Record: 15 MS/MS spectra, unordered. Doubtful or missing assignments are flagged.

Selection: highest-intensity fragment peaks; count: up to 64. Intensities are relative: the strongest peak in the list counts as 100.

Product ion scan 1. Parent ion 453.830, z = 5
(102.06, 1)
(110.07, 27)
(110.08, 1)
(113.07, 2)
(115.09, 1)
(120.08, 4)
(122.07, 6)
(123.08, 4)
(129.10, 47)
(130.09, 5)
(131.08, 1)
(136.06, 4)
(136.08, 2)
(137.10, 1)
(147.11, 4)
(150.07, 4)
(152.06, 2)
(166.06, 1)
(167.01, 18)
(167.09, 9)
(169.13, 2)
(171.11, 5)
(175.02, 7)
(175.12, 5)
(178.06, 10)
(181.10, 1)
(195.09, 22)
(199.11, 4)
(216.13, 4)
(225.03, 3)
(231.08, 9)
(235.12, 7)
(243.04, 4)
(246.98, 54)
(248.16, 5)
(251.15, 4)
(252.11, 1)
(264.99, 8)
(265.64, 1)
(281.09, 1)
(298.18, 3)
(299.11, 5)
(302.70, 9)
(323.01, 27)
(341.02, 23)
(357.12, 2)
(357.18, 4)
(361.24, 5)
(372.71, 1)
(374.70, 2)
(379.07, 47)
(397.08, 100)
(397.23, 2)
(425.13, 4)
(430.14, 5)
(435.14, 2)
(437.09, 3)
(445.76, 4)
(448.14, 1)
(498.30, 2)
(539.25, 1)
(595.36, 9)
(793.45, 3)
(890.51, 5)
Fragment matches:
y1	147.11
y2	248.16
y3	361.24
y4	498.30
y5	595.36
y5^2+	298.18
y7	793.45
y7^2+	397.23
y8	890.51
y8^2+	445.76
b2	195.09
b3	252.11
y1-H2O	129.10
y1-NH3	130.09
b8-H3PO4^2+	374.70
a2	167.09
imm(E)	102.06
imm(H)	110.07
First choice: GHGTGLRS(+79.97)PESSKPPTPHLTK via the M+1 peak
P(correct): 65%
Other contenders: GHGTGLRSPESS(+79.97)KPPTPHLTK via the M+1 peak, probability 15%; GHGT(+79.97)GLRSPESSKPPTPHLTK via the M+1 peak, probability 10%; GHGTGLRSPES(+79.97)SKPPTPHLTK via the M+1 peak, probability 5%
Source protein: Uncharacterized protein (NCU05565, V5ILF0) | Location: 750-770

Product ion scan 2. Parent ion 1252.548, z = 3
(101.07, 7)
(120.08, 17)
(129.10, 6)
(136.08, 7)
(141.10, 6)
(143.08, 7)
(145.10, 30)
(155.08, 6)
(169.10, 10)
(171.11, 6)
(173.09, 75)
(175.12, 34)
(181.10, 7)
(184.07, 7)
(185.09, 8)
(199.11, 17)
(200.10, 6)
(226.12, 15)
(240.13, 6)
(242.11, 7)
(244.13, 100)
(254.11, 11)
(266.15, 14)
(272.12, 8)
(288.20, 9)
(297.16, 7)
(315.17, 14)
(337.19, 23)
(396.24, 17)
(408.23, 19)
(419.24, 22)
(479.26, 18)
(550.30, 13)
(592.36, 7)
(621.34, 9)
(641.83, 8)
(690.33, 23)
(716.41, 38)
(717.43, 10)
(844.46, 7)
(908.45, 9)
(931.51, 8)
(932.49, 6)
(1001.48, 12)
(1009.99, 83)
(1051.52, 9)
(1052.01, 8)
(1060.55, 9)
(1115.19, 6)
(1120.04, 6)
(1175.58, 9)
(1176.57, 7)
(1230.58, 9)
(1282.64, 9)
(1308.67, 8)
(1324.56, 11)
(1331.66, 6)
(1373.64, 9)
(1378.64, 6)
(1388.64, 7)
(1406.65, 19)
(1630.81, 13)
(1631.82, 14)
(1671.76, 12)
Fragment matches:
y1	175.12
y18^2+	1009.99
b2	173.09
b3	244.13
b4	315.17
y18-NH3^2+	1001.48
y20-H3PO4^2+	1120.04
y30-H3PO4^2+	1671.76
b2-H2O	155.08
b3-H2O	226.12
b4-H2O	297.16
a2	145.10
internal-AP-CO	141.10
internal-AA	143.08
internal-AP	169.10
internal-PS	185.09
internal-AQ	200.10
internal-AAP	240.13
internal-PSS-H2O	254.11
internal-PSS	272.12
imm(Q)	101.07
imm(Y)	136.08
First choice: TAAAPSSYYSAQGYHT(+79.97)PPRGQPSSSLYNVMSNER via the M+1 peak
P(correct): 45%

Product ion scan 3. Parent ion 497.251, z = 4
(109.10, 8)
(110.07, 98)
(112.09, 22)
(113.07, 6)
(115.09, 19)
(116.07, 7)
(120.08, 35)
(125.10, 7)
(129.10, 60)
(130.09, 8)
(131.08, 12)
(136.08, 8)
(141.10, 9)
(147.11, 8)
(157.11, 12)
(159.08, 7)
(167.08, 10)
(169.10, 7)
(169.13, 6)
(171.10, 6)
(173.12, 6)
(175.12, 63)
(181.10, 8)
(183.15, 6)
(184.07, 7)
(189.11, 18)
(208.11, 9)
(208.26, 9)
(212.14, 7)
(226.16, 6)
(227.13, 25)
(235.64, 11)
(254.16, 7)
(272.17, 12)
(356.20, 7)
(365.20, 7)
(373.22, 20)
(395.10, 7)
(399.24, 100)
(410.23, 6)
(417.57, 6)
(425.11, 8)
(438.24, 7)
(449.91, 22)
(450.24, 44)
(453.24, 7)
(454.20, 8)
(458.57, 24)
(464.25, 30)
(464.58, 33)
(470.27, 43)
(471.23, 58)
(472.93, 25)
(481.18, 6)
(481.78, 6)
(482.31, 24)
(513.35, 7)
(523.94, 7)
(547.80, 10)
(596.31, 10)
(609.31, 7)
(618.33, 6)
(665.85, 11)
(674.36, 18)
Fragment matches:
y1	175.12
y4	482.31
y10^3+	417.57
b4	356.20
b5	471.23
y1-H2O	157.11
b5-NH3	454.20
imm(R-NH3)	112.09
First choice: RAAGDPS(+79.97)PERTERPPLR via the M+1 peak
P(correct): 40%
Other contenders: RAAGDPSPERT(+79.97)ERPPLR via the M+1 peak, probability 5%

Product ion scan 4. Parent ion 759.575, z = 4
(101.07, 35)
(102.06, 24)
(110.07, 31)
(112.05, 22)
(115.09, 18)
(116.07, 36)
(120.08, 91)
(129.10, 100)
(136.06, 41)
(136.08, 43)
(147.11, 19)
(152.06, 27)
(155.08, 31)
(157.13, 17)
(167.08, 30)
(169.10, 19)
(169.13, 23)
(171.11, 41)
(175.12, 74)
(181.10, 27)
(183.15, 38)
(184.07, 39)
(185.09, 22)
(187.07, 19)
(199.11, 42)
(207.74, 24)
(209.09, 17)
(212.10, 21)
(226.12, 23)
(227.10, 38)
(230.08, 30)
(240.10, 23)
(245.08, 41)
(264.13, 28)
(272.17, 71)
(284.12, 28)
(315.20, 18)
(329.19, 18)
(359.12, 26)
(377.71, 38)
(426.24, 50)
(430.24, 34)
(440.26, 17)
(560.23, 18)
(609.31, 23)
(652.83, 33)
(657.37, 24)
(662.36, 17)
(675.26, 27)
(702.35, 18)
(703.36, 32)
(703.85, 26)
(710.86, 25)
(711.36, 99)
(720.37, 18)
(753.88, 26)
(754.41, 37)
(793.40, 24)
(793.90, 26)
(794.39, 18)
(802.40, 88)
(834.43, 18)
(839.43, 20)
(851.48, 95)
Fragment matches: -
First choice: none found

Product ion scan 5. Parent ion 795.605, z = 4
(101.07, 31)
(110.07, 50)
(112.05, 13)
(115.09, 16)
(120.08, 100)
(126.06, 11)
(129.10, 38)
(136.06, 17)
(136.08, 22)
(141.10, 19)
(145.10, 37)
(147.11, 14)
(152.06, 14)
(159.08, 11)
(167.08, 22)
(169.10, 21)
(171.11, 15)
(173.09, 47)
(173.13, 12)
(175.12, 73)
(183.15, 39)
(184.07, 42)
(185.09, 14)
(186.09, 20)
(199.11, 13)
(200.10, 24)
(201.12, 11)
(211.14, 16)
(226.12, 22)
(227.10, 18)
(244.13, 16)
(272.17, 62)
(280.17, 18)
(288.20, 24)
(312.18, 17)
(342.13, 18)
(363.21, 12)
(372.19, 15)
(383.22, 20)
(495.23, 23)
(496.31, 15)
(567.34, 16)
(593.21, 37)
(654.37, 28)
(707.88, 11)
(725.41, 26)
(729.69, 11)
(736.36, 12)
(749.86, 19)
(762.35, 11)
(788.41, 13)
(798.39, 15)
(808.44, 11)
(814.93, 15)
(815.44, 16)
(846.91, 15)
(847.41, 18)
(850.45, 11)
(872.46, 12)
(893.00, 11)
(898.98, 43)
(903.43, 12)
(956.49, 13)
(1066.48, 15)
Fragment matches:
y1	175.12
y15^2+	814.93
y16^2+	850.45
y17^2+	898.98
y18^2+	956.49
b2	159.08
imm(Q)	101.07
imm(H)	110.07
imm(Y)	136.08
First choice: GTGY(+79.97)SDHENPEDPATIGRPQTVAPQSSMR via the M+1 peak
P(correct): 60%
Other contenders: GTGYS(+79.97)DHENPEDPATIGRPQTVAPQSSMR via the M+1 peak, probability 25%
Source protein: Checkpoint protein kinase (NCU00978, Q7SGE4) | Location: 276-304

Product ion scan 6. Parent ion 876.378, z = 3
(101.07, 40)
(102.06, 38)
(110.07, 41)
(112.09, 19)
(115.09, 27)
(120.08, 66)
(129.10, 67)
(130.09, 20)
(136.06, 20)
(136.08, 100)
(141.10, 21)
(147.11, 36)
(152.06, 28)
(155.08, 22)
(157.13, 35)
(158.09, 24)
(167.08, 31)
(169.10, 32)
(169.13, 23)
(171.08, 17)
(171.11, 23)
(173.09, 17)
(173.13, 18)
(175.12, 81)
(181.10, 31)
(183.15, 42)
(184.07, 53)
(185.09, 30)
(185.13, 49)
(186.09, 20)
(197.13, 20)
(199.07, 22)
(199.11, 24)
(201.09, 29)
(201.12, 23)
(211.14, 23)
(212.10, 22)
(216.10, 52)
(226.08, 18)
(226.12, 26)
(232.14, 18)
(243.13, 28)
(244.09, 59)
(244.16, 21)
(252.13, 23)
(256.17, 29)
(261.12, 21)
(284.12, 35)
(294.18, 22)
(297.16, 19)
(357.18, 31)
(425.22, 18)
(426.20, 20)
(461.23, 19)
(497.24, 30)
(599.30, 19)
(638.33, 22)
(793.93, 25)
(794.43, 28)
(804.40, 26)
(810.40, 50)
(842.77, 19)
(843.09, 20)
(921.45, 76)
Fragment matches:
y1	147.11
y2	294.18
y3	425.22
y6	638.33
y9	921.45
y9^2+	461.23
y1-H2O	129.10
y1-NH3	130.09
b2-H2O	184.07
a3	261.12
internal-PAD	284.12
internal-PADAAA	497.24
imm(Q)	101.07
imm(F)	120.08
imm(Y)	136.08
First choice: NSSDSVSSNAAQYGS(+79.97)GIPADAAAMFK via the M+1 peak
P(correct): 15%
Other contenders: NS(+79.97)SDSVSSNAAQYGSGIPADAAAMFK via the M+1 peak, probability 15%; NSSDS(+79.97)VSSNAAQYGSGIPADAAAMFK via the M+1 peak, probability 10%; NSSDSVSSNAAQY(+79.97)GSGIPADAAAMFK via the M+1 peak, probability 10%

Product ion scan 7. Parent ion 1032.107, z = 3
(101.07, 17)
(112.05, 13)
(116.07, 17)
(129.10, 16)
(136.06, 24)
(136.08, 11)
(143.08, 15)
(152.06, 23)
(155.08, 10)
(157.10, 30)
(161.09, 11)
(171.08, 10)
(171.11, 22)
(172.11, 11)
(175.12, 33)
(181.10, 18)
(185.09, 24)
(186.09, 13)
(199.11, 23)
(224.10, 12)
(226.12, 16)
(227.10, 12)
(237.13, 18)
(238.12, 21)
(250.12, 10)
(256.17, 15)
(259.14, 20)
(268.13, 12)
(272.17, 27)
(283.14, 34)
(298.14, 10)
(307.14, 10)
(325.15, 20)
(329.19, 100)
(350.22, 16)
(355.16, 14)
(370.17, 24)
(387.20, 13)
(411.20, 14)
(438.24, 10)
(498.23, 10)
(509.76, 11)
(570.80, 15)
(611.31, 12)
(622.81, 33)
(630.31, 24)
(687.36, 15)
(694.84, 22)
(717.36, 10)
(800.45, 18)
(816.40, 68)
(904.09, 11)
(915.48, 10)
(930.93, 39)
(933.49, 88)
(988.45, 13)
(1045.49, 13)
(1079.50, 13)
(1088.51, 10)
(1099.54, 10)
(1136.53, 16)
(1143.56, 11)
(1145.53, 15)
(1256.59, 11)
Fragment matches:
y1	175.12
y2	272.17
y8^2+	509.76
y10^2+	622.81
y12^2+	694.84
y15^2+	816.40
y17^2+	930.93
y18^2+	988.45
y20^2+	1088.51
y21^2+	1145.53
y20-H2O^2+	1079.50
y21-H2O^2+	1136.53
b2-H3PO4	171.08
b3-H3PO4	268.13
internal-PEQ	355.16
imm(Q)	101.07
imm(Y)	136.08
First choice: ST(+79.97)PTGS(+79.97)LNSLDNDGSVGSPEQQNYGRPR via the M+1 peak
P(correct): 30%
Other contenders: ST(+79.97)PT(+79.97)GSLNSLDNDGSVGSPEQQNYGRPR via the M+1 peak, probability 25%; S(+79.97)TPTGS(+79.97)LNSLDNDGSVGSPEQQNYGRPR via the M+1 peak, probability 10%; S(+79.97)TPT(+79.97)GSLNSLDNDGSVGSPEQQNYGRPR via the M+1 peak, probability 10%

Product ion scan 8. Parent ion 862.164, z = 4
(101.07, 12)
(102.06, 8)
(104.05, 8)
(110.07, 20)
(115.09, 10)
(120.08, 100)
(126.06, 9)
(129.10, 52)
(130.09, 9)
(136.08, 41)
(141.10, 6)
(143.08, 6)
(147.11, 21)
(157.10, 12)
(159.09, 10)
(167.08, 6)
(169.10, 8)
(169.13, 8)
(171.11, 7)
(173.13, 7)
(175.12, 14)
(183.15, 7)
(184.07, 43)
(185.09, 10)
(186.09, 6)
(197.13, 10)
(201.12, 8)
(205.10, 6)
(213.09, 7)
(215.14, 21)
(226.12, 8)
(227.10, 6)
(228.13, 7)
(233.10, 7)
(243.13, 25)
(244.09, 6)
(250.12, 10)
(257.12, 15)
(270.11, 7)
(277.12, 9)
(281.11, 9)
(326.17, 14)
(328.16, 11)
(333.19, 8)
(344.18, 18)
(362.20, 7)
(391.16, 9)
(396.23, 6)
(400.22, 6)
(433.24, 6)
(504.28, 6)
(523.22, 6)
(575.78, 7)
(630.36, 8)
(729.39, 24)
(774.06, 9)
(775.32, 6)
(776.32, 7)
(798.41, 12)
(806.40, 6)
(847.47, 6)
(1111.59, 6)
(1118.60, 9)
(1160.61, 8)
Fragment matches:
y1	147.11
y4	362.20
y5	433.24
y6	504.28
y8	729.39
y22^3+	774.06
y23^3+	806.40
b2	243.13
b3	344.18
y1-H2O	129.10
y1-NH3	130.09
y9-H3PO4	798.41
y22-H3PO4^2+	1111.59
b3-H2O	326.17
a2	215.14
internal-AA-CO	115.09
internal-AA	143.08
internal-SP-CO	157.10
internal-SP-H2O	167.08
internal-PV-CO	169.13
internal-VA	171.11
internal-SP	185.09
internal-PV	197.13
internal-TM-CO	205.10
internal-PQ	226.12
internal-PE	227.10
internal-TM	233.10
internal-EN	244.09
internal-FE	277.12
internal-FEN	391.16
imm(Q)	101.07
imm(E)	102.06
imm(M)	104.05
imm(F)	120.08
imm(Y)	136.08
First choice: LETMFENYPPPEEIKSPVATFKS(+79.97)PQAAAGSK via the M+1 peak
P(correct): 55%
Other contenders: LETMFENYPPPEEIKS(+79.97)PVATFKSPQAAAGSK via the M+1 peak, probability 15%; LETMFEN(+0.98)YPPPEEIKS(+79.97)PVATFKSPQAAAGSK, probability 10%; LETMFENYPPPEEIKSPVAT(+79.97)FKSPQAAAGSK via the M+1 peak, probability 5%
Source protein: PHD-type domain-containing protein (NCU00070, Q7RX80) | Location: 156-186

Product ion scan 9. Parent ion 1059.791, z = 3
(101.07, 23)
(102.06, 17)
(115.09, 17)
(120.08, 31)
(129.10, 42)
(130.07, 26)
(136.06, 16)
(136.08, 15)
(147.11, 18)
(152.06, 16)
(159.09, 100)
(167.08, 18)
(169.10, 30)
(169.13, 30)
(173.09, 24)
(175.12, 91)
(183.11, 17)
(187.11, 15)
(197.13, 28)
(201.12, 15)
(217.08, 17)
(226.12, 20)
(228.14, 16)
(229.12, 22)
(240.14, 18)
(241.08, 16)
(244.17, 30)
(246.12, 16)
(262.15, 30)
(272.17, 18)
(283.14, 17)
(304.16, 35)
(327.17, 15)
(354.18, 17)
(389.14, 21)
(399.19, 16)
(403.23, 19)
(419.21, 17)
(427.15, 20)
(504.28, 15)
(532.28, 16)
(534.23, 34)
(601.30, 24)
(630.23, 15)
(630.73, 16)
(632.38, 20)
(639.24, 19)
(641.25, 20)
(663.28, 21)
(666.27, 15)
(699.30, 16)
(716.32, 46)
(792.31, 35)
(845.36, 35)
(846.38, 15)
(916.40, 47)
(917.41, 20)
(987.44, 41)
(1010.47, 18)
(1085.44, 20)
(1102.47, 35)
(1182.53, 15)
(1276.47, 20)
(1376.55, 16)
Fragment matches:
y1	175.12
y2	262.15
y4	504.28
y5	632.38
b2	228.14
imm(Q)	101.07
imm(E)	102.06
imm(F)	120.08
imm(W)	159.09
First choice: LNGSEDVPVSDWNGDFT(+79.97)EDEQEKLESR via the M+2 peak
P(correct): 20%
Other contenders: LNGSEDVPVS(+79.97)DWNGDFTEDEQEKLESR via the M+2 peak, probability 10%; LNGS(+79.97)EDVPVSDWNGDFTEDEQEKLESR via the M+2 peak, probability 10%

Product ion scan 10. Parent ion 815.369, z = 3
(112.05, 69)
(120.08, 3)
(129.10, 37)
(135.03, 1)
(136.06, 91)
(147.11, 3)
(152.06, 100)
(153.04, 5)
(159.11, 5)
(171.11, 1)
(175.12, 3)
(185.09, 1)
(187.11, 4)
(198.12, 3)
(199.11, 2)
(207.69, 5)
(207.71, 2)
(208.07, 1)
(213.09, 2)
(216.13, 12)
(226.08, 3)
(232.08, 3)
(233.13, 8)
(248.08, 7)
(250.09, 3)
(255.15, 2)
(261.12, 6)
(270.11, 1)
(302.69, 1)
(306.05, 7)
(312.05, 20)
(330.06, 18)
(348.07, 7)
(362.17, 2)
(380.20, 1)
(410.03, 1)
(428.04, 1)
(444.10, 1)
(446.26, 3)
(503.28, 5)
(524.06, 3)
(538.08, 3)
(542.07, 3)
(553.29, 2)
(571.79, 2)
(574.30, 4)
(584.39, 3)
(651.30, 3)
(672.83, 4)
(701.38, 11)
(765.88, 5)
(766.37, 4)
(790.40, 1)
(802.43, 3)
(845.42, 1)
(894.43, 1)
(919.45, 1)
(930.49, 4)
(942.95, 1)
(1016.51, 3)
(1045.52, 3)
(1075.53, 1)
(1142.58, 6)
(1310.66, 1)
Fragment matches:
y1	147.11
y4	446.26
y5	503.28
y7	701.38
y8	802.43
y10	930.49
y11	1045.52
y12	1142.58
y12^2+	571.79
y14	1310.66
y18^2+	894.43
b2	216.13
y1-H2O	129.10
b2-H2O	198.12
b2-NH3	199.11
First choice: SKTTAS(+79.97)PRGS(+79.97)PAPDGATPTGPTTK via the M+1 peak
P(correct): 35%
Other contenders: SKTT(+79.97)ASPRGS(+79.97)PAPDGATPTGPTTK via the M+1 peak, probability 20%; SKT(+79.97)TASPRGS(+79.97)PAPDGATPTGPTTK via the M+1 peak, probability 20%; S(+79.97)KTTASPRGS(+79.97)PAPDGATPTGPTTK via the M+1 peak, probability 10%
Source protein: Chromatin modification-related protein (NCU03461, Q7RWJ4) | Location: 367-390

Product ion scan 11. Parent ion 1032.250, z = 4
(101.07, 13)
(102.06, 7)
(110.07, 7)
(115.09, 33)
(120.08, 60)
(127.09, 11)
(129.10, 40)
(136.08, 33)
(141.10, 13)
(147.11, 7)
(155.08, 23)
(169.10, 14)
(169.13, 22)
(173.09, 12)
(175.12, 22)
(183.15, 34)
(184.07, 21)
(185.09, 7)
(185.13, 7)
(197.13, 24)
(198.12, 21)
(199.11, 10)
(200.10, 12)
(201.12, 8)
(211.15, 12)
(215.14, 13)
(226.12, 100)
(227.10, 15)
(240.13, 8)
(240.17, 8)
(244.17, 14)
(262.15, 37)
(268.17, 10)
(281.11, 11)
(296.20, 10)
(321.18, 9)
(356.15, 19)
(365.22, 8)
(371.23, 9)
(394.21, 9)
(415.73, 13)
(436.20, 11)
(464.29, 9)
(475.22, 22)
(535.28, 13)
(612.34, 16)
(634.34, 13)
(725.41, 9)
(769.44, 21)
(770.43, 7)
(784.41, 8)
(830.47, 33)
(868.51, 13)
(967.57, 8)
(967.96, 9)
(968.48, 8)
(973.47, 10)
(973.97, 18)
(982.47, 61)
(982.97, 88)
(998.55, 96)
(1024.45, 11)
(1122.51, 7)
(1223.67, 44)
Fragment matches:
y1	147.11
y3	321.18
y4	436.20
y5	535.28
y6	634.34
y8	830.47
y8^2+	415.73
y10	998.55
y12	1223.67
y12^2+	612.34
b3	371.23
b7	784.41
b17^2+	1024.45
b19^2+	1122.51
y1-H2O	129.10
internal-LGP	268.17
internal-PVV	296.20
internal-EPE	356.15
internal-GPLP	365.22
internal-PQPA	394.21
internal-PVYD	475.22
imm(Q)	101.07
imm(E)	102.06
imm(Y)	136.08
First choice: LKELQGDEKEDT(+79.97)PEPEEPVYDLGPLPQPAPVVVDSSK via the M+1 peak
P(correct): 85%
Other contenders: LKELQGDEKEDTPEPEEPVY(+79.97)DLGPLPQPAPVVVDSSK via the M+1 peak, probability 5%
PTMs: phosphorylation on T12 | Source protein: ATP-dependent RNA helicase (NCU09756, Q7S0W1) | Location: 160-196

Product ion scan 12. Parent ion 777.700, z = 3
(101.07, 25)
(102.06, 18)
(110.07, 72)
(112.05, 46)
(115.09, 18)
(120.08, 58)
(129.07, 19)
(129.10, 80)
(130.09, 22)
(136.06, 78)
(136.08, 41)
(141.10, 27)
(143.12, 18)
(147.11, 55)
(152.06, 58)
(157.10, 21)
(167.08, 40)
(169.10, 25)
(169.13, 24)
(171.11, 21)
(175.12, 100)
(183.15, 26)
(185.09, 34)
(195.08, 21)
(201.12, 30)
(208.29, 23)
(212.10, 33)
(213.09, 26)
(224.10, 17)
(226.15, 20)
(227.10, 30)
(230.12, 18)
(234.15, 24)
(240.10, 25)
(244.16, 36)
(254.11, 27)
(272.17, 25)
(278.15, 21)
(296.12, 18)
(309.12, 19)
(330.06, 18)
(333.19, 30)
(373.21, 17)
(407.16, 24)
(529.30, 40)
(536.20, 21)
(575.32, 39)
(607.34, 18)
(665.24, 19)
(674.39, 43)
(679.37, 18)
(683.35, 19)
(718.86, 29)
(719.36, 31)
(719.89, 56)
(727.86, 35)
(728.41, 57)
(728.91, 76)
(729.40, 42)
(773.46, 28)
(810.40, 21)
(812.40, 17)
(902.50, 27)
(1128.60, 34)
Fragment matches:
y1	147.11
y2	234.15
y5	529.30
y1-H2O	129.10
y1-NH3	130.09
b2-H3PO4	167.08
b3-H3PO4	254.11
imm(H)	110.07
First choice: S(+79.97)PSPVRSPVSSSGGHNTSPPTSK via the M+1 peak
P(correct): 20%
Other contenders: SPS(+79.97)PVRSPVSSSGGHNTSPPTSK via the M+1 peak, probability 20%; SPSPVRSPVSSSGGHNTS(+79.97)PPTSK via the M+1 peak, probability 5%

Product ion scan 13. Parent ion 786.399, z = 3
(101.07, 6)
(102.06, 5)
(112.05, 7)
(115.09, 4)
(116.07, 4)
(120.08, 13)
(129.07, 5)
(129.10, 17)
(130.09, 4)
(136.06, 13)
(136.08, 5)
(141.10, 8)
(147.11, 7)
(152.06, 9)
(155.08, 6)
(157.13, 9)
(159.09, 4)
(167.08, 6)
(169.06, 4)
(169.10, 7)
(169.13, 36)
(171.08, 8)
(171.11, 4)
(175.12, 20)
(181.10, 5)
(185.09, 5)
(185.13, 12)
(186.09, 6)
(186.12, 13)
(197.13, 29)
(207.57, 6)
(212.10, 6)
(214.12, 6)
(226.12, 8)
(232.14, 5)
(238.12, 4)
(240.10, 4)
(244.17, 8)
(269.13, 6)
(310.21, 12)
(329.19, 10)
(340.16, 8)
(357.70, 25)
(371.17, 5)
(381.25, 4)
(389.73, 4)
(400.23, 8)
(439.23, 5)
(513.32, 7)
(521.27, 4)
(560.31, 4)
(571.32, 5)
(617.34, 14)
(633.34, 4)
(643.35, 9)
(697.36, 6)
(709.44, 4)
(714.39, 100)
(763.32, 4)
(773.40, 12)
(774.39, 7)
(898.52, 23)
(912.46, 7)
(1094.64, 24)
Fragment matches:
y1	175.12
y5	560.31
y6	617.34
y7	714.39
y7^2+	357.70
y9	898.52
y11	1094.64
b3^2+	159.09
y7-NH3	697.36
internal-PGG	212.10
internal-APG	226.12
internal-PVL	310.21
internal-PGGQ	340.16
internal-PVLA	381.25
internal-PGGQV	439.23
imm(Q)	101.07
First choice: KTSLSTTTSSST(+79.97)PVLAPGGQVTR via the M+1 peak
P(correct): 30%
Other contenders: KTSLSTTTSSS(+79.97)TPVLAPGGQVTR via the M+1 peak, probability 10%; KTSLS(+79.97)TTTSSSTPVLAPGGQVTR via the M+1 peak, probability 10%; KTSLSTTTSS(+79.97)STPVLAPGGQVTR via the M+1 peak, probability 5%

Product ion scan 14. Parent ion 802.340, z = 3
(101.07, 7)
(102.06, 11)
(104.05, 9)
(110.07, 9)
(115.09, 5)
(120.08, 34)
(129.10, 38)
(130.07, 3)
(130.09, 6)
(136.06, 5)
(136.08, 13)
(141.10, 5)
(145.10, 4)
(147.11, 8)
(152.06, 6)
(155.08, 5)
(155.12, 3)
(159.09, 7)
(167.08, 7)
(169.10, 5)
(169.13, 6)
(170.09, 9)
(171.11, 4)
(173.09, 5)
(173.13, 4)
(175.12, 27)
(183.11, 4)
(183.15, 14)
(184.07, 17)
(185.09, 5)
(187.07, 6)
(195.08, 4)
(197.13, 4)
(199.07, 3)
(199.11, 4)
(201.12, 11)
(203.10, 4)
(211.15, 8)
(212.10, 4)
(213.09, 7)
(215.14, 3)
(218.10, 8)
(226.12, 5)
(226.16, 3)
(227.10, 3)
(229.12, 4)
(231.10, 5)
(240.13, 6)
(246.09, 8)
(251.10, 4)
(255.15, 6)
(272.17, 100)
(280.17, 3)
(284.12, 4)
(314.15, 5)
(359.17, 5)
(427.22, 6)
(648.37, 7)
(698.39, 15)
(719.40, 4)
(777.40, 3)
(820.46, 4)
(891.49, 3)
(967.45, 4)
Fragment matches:
y1	175.12
y2	272.17
y6	698.39
b2	246.09
b3	359.17
y2-NH3	255.15
a2	218.10
internal-GPE	284.12
internal-PLTD	427.22
imm(E)	102.06
imm(M)	104.05
imm(Y)	136.08
First choice: NMLGMGPEGYS(+79.97)EMDLPLTDPR via the M+2 peak
P(correct): 35%
Other contenders: NMLGMGPEGY(+79.97)SEMDLPLTDPR via the M+2 peak, probability 20%

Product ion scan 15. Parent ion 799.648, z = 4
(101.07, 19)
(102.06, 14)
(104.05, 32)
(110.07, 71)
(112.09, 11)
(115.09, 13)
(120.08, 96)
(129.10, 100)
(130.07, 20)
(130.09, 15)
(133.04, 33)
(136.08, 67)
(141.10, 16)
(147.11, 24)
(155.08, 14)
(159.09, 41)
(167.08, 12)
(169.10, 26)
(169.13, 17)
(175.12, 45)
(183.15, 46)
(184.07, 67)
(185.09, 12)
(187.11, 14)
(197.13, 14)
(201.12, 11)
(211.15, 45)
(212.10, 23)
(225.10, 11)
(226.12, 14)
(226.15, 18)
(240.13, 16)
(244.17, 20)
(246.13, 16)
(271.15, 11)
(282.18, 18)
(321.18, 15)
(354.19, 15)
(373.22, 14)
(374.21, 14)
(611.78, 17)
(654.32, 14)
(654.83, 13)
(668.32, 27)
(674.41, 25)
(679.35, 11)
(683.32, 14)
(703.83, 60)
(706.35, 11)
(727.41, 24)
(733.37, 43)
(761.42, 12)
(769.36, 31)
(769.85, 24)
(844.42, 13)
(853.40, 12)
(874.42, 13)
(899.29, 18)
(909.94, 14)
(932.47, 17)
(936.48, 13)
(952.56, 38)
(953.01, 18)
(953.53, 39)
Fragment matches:
y1	147.11
y3	321.18
y7	733.37
y9	932.47
b11^2+	611.78
b12^2+	668.32
b13^2+	703.83
b16^2+	874.42
b17^2+	909.94
y1-H2O	129.10
y1-NH3	130.09
internal-PAL	282.18
internal-PLY	374.21
imm(Q)	101.07
imm(M)	104.05
imm(R-NH3)	112.09
imm(Y)	136.08
First choice: RRSMPALDS(+79.97)AGLAMPLAPLYAAQPTDVSSK via the M+1 peak
P(correct): 70%
Other contenders: RRS(+79.97)MPALDSAGLAMPLAPLYAAQPTDVSSK via the M+1 peak, probability 20%
Source protein: Protein BNI4 (NCU00064, Q7RX86) | Location: 253-282

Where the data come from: The origin of the sample is Neurospora crassa. The proteins had been digested by trypsin. Data were collected on Q Exactive.